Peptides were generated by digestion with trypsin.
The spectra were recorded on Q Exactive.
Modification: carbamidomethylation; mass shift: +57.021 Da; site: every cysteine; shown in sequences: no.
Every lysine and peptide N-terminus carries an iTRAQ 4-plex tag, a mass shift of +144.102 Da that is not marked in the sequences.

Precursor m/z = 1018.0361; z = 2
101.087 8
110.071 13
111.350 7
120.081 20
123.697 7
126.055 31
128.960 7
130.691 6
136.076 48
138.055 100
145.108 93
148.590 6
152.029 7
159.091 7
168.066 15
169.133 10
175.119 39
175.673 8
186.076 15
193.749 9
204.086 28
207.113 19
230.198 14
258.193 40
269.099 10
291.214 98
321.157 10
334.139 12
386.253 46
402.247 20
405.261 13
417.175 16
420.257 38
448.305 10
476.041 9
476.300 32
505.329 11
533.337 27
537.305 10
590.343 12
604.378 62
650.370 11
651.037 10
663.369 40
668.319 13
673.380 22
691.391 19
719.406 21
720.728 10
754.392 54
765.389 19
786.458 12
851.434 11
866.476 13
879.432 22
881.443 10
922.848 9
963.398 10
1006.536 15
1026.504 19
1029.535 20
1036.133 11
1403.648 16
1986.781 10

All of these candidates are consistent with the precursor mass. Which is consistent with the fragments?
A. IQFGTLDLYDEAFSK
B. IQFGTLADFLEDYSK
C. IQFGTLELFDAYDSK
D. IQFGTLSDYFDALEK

D

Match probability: 0.99
Ion assignments: 291.214: y1, 420.257: y2, 533.337: y3, 604.378: y4, 719.406: y5, 866.476: y6, 1029.535: y7, 258.193: b1, 386.253: b2, 590.343: b4, 691.391: b5, 1006.536: b8, 402.247: y2-H2O, 673.380: b5-H2O, 786.458: b6-H2O, 230.198: a1, 505.329: a3, 334.139: int FDA, 120.081: immonium F, 136.076: immonium Y, 145.108: intact tag